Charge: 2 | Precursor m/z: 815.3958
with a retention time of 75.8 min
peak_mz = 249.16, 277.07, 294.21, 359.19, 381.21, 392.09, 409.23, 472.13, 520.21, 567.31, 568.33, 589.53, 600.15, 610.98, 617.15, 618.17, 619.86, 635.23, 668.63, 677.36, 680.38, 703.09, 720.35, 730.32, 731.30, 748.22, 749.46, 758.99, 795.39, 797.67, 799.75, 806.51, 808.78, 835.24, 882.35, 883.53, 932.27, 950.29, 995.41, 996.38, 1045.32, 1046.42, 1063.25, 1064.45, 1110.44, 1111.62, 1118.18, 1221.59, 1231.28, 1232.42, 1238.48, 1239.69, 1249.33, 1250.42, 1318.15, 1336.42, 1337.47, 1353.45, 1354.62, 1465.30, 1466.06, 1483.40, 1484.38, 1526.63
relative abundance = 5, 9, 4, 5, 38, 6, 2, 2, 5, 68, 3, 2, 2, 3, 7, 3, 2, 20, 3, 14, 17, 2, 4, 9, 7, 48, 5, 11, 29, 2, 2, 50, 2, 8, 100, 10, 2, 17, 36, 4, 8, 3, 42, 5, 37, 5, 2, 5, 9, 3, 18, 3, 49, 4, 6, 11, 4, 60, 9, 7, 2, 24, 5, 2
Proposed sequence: LYDQDISDIWSFK, firm
Modified residues: none; Molecular formula: C76H108N16O24; Precursor mass error: +2.9 ppm; Bond coverage: 12 of 12; From protein: Listeria/Bacterioides repeat-containing protein (SAMN02745229_03511, A0A1M6DFM6); Taxon: Butyrivibrio fibrisolvens; Precursor neutral mass: 1628.777 Da; Order taken from the database: none
Fragment matches: y2 (294.21) | y3 (381.21) | y4 (567.31) | y5 (680.38) | y6 (795.39) | y7 (882.35) | y8 (995.41) | y9 (1110.44) | y10 (1238.48) | y10^2 (619.86) | y11 (1353.45) | y11^2 (677.36) | y12^2 (758.99) | b2 (277.07) | b3 (392.09) | b4 (520.21) | b5 (635.23) | b6 (748.22) | b7 (835.24) | b8 (950.29) | b9 (1063.25) | b10 (1249.33) | b11 (1336.42) | b12 (1483.40) | b5-H2O (617.15) | b6-H2O (730.32) | b8-H2O (932.27) | b9-H2O (1045.32) | b10-H2O (1231.28) | a2 (249.16) | a6 (720.35) | precursor-H2O^2 (806.51) | y4 iso1 (568.33) | y7 iso1 (883.53) | y8 iso1 (996.38) | y9 iso1 (1111.62) | b10 iso1 (1250.42) | b11 iso1 (1337.47) | y11 iso1 (1354.62) | b12 iso1 (1484.38)

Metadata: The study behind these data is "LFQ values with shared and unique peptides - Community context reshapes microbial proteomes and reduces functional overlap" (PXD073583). Experimental condition: medium: YCFA medium. Proteolysis was carried out with trypsin. Fragmentation = CID. The fragment scans are low resolution (about ±0.5 m/z).